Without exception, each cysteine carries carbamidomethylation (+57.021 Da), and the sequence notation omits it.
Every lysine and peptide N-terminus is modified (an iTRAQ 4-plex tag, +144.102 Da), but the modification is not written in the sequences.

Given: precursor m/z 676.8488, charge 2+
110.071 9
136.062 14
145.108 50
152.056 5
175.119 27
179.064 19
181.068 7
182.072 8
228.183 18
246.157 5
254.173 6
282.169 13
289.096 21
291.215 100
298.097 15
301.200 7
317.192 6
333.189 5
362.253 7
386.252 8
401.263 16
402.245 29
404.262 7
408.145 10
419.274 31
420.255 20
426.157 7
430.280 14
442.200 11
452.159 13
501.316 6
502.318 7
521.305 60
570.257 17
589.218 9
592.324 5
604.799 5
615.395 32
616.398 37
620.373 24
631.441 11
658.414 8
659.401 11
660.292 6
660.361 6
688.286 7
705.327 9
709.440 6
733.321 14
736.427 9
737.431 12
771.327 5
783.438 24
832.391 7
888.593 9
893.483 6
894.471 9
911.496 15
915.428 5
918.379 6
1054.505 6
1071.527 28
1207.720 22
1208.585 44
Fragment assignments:
291.215 y1 +K
420.255 y2 +E
521.305 y3 +T
620.373 y4 +V
783.438 y5 +Y
911.496 y6 +Q
1071.527 y7 +C
282.169 b1 +H
442.200 b2 +C
570.257 b3 +Q
733.321 b4 +Y
832.391 b5 +V
402.245 y2-H2O
893.483 y6-H2O
894.471 y6-NH3
1054.505 y7-NH3
915.428 b6-H2O
254.173 a1
705.327 a4
289.096 int CQ
452.159 int CQY
110.071 immonium H
145.108 intact tag
Interpretation: HCQYVTEK
Assignment confidence: secure
Modified residues: only the fixed ones
Theoretical neutral mass: 1351.6798 Da
Explained intensity: 50%
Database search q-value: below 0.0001
From protein: Fructose-bisphosphate aldolase (Aldoart2, A6ZI47)
Position in protein: 201-208
Species: Mus musculus
Order taken from the database: none

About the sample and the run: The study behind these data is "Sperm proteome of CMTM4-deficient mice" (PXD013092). This one is from Mus musculus. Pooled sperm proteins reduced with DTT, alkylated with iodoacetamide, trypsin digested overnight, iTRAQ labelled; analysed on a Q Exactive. Sample conditions: material: sperm; itraq mix: Cmtm4 knockout and wild type. The proteins underwent trypsin digestion. The instrument was Q Exactive.